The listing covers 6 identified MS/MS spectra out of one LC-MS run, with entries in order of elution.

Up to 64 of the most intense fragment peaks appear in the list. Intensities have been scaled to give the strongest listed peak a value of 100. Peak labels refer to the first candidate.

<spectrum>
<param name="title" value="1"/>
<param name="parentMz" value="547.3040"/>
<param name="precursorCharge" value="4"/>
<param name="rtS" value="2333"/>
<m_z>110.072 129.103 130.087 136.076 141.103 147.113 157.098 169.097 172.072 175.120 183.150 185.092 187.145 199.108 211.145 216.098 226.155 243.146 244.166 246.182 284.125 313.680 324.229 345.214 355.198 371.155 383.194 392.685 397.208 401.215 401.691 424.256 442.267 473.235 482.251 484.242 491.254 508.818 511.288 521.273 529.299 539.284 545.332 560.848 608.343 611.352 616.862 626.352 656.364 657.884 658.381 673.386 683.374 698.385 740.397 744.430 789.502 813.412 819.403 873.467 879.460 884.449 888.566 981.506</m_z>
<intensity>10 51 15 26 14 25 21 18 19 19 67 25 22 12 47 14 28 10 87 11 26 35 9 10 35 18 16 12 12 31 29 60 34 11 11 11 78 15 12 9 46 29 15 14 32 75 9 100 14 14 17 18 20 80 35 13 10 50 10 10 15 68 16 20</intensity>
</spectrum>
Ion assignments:
mz,ion
147.113,y1 +K
244.166,y2 +P
345.214,y3 +T
442.267,y4 +P
529.299,y5 +S
626.352,y6 +P
313.680,y6^2+
683.374,y7 +G
740.397,y8 +G
211.145,b2 +LP
324.229,b3 +L
789.502,b7
888.566,b8 +V
508.818,b9^2+ +Q
129.103,y1-18
130.087,y1-17
226.155,y2-18
424.256,y4-18
511.288,y5-18
608.343,y6-18
657.884,b12-18^2+
183.150,a2
157.098,internal PS-28
172.072,internal NG
185.092,internal PS
199.108,internal PT
216.098,internal QS
383.194,internal PSPT
110.072,Imm-H
658.381,b12-18^2+ isotope
Peptide candidates:
- LPLKLSHVQSQTNGGPSPTPK (99%)

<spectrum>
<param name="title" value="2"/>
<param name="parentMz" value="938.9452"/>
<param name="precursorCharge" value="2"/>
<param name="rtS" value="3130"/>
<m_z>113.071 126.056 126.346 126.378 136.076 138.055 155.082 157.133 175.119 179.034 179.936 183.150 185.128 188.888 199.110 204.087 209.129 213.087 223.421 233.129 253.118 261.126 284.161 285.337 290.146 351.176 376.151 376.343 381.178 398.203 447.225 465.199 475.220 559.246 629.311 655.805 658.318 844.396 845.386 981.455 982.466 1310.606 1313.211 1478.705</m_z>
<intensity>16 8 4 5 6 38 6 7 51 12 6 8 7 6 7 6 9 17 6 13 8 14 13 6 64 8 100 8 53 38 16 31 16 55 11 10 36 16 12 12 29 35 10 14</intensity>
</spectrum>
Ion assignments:
mz,ion
175.119,y1 +R
290.146,y2 +D
559.246,y5 +GPD
658.318,y6 +V
844.396,y7 +W
981.455,y8 +H
1310.606,y11 +PTM
655.805,y11^2+
1478.705,y13 +PA
284.161,b3 +[Acetyl]-ALG
209.129,b2-18
381.178,b4-18
155.082,internal GP
199.110,internal PT
213.087,internal DP
Peptide candidates:
- [Acetyl]-ALGDPAPTMHWVGPDDR (90%)

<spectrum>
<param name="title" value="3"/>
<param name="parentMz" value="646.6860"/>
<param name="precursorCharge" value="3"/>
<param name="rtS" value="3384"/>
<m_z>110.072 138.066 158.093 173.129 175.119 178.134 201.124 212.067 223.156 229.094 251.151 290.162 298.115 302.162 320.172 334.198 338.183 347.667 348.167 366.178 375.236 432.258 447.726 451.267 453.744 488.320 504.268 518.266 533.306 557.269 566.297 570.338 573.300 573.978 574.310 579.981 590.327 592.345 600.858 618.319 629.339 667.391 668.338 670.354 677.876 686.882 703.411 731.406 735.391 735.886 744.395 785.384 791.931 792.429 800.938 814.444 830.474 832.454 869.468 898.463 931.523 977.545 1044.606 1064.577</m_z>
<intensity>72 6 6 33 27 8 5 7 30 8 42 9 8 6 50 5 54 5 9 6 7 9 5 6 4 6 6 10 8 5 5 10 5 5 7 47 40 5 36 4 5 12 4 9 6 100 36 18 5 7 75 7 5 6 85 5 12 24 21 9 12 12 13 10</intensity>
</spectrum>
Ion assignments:
mz,ion
175.119,y1 +R
375.236,y3 +SL
432.258,y4 +G
533.306,y5 +T
590.327,y6 +G
703.411,y7 +L
832.454,y8 +E
931.523,y9 +V
1044.606,y10 +L
600.858,y11^2+ +R
686.882,y13^2+ +GN[Deamidated]
744.395,y14^2+ +D
800.938,y15^2+ +L
869.468,y16^2+ +H
579.981,y16^3+
201.124,b2 +SL
338.183,b3 +H
451.267,b4 +L
566.297,b5 +D
447.726,b8^2+ +GN[Deamidated]R
504.268,b9^2+ +L
618.319,b11^2+ +VE
158.093,y1-17
573.300,y6-17
814.444,y8-18
592.345,y11-17^2+
677.876,y13-18^2+
735.391,y14-18^2+
735.886,y14-17^2+
791.931,y15-18^2+
792.429,y15-17^2+
320.172,b3-18
173.129,a2
223.156,internal LH-28
251.151,internal LH
366.178,internal HLD
110.072,Imm-H
Peptide candidates:
- SLHLDGN[Deamidated]RLVELGTGSLR (99%)

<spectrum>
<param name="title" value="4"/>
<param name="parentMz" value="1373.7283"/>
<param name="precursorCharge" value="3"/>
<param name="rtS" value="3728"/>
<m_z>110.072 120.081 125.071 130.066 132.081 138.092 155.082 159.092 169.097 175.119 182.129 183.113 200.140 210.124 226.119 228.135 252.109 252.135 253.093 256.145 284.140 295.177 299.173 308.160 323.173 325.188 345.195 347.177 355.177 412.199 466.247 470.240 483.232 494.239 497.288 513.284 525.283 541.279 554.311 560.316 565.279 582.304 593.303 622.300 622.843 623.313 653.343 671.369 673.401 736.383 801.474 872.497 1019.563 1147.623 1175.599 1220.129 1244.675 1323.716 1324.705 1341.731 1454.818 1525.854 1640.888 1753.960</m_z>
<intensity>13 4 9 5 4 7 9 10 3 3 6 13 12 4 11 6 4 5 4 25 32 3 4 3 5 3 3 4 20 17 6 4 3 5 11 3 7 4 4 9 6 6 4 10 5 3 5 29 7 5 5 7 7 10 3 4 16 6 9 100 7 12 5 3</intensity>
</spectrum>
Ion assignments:
mz,ion
175.119,y1 +R
560.316,y5
673.401,y6 +L
872.497,y8 +AQ
1019.563,y9 +F
1147.623,y11 +GA
1244.675,y12 +P
622.843,y12^2+
1341.731,y13 +P
671.369,y13^2+
1454.818,y14 +L
1525.854,y15 +A
1640.888,y16 +D
1753.960,y17 +I
228.135,b2 +QV
325.188,b3 +P
582.304,b5 +WA
1323.716,y13-18
1324.705,y13-17
210.124,b2-18
308.160,b3-17
494.239,b4-17
565.279,b5-17
622.300,b6-17
200.140,a2
554.311,a5
155.082,internal PG
169.097,internal PA
226.119,internal PGA
252.109,internal HN
252.135,internal PPG
253.093,internal DH
256.145,internal PW-28
284.140,internal PW
299.173,internal QLG
323.173,internal PPGA
355.177,internal PWA
412.199,internal PWAG
470.240,internal PPGAF
525.283,internal PWAGI
541.279,internal PPGAFA
110.072,Imm-H
120.081,Imm-F
159.092,Imm-W
Peptide candidates:
- QVPWAGIGAM[Oxidation]PALHTLNLDHNLIDALPPGAFAQLGQLSR (90%)

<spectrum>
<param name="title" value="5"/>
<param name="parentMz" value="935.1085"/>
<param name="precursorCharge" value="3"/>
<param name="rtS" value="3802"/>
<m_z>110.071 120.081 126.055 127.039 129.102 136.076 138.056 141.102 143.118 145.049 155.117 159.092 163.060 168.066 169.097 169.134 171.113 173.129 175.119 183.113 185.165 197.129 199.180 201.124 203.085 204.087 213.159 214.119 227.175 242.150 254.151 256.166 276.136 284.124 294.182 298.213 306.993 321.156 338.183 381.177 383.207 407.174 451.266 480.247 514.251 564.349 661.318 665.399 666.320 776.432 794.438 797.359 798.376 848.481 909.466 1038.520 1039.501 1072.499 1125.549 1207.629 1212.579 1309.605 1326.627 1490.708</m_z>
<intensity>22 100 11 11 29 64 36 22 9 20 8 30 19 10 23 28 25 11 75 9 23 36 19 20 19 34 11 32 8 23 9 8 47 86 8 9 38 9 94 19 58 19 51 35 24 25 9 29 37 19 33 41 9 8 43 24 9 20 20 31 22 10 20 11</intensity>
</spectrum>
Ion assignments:
mz,ion
175.119,y1 +R
338.183,y2 +Y
451.266,y3 +I
564.349,y4 +L
665.399,y5 +T
794.438,y6 +E
909.466,y7 +D
1038.520,y8 +E
1125.549,y9 +S
1212.579,y10 +S
1326.627,y11 +N
169.097,b2 +PA
284.124,b3 +D
381.177,b4 +P
480.247,b5 +V
666.320,b6 +W
797.359,b7 +M
1072.499,b9 +FQ
321.156,y2-17
776.432,y6-18
1309.605,y11-17
141.102,a2
169.134,internal PV-28
197.129,internal PV
199.180,internal LI-28
227.175,internal LI
242.150,internal QI
276.136,internal FQ
383.207,internal PVW
407.174,internal MFQ
514.251,internal PVWM
661.318,internal PVWMF
120.081,Imm-F
136.076,Imm-Y
159.092,Imm-W
Peptide candidates:
- PADPVWMFQIQYNSSEDETLIYR selected as M+1 (90%)

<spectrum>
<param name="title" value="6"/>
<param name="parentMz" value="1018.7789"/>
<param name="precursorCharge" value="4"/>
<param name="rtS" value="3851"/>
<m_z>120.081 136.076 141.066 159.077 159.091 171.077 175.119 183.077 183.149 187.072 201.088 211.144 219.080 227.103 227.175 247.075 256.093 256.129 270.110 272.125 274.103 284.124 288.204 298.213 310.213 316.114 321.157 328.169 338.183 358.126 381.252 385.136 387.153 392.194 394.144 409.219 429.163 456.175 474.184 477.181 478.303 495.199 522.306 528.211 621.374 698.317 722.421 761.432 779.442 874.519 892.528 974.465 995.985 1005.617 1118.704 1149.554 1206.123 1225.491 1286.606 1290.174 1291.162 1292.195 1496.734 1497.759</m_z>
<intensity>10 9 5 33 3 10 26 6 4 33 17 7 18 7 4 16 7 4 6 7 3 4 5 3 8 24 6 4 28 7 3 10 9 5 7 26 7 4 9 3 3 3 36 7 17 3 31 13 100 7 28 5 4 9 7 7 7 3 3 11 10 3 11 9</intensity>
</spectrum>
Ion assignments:
mz,ion
175.119,y1 +R
338.183,y2 +Y
409.219,y3 +A
522.306,y4 +I
621.374,y5 +V
722.421,y6 +T
779.442,y7 +G
892.528,y8 +L
1005.617,y9 +L
1118.704,y10 +L
247.075,b2 +DM
394.144,b3 +F
1225.491,b10
321.157,y2-17
392.194,y3-17
761.432,y7-18
874.519,y8-18
477.181,b4-18
219.080,a2
141.066,internal GT-18
159.077,internal GT
227.103,internal PE
227.175,internal LL
284.124,internal GPE
298.213,internal IIA
381.252,internal LLGP
528.211,internal PEWD
120.081,Imm-F
136.076,Imm-Y
159.091,Imm-W
Peptide candidates:
- DMFTQLDMDQLLGPEWDLYLMTIIALLLGTVIAYR (90%)

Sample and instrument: The material is from Homo sapiens. The proteins were cleaved with trypsin. Fragmentation = HCD.